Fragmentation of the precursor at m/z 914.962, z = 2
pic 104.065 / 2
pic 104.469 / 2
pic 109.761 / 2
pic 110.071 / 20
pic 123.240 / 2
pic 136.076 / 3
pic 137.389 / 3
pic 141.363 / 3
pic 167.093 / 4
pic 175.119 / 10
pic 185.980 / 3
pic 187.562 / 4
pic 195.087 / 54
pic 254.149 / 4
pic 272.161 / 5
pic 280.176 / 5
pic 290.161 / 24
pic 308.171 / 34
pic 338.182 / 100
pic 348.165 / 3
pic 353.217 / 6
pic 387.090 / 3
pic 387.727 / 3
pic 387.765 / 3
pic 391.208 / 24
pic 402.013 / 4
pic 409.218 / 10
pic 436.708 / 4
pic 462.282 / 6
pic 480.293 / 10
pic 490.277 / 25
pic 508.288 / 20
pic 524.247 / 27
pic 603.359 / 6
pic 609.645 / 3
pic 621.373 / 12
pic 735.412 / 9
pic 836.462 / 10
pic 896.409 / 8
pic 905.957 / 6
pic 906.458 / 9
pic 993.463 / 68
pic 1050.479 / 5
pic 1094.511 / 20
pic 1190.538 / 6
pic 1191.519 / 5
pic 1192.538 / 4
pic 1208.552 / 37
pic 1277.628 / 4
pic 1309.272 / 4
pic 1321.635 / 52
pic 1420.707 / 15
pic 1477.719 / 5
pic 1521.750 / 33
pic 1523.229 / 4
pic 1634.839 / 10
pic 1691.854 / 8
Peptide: HGITVLNTPGTVDADYR
Chance of being right: 0.99
Molecular formula: C79H125N23O27
Calculated mass: 1827.9115 Da
Intensity explained: 89%
Backbone bonds with an ion: 12 of 16
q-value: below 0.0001
Residues the ladder does not order: G10-D13, A14-D15
Assignments: 110.071 -> immonium H; 136.076 -> immonium Y; 167.093 -> a2; 175.119 -> y1; 195.087 -> b2; 254.149 -> internal-GIT-H2O; 272.161 -> internal-GIT; 280.176 -> a3; 290.161 -> b3-H2O; 308.171 -> b3; 338.182 -> y2; 391.208 -> b4-H2O; 409.218 -> b4; 480.293 -> a5; 490.277 -> b5-H2O; 508.288 -> b5; 524.247 -> y4; 603.359 -> b6-H2O; 621.373 -> b6; 735.412 -> b7; 836.462 -> b8; 896.409 -> y8; 905.957 -> p-H2O(2+); 906.458 -> p-H2O(2+) M+1; 993.463 -> y9; 1094.511 -> y10; 1190.538 -> y11-H2O; 1191.519 -> y11-NH3; 1208.552 -> y11; 1321.635 -> y12; 1420.707 -> y13; 1521.750 -> y14; 1634.839 -> y15; 1691.854 -> y16

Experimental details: The biological source of the sample is Prevotella intermedia ATCC 25611 = DSM 20706. Sample conditions: strain: ATCC 25611. Protein digestion was performed with trypsin. MS/MS acquired on Orbitrap Fusion Lumos.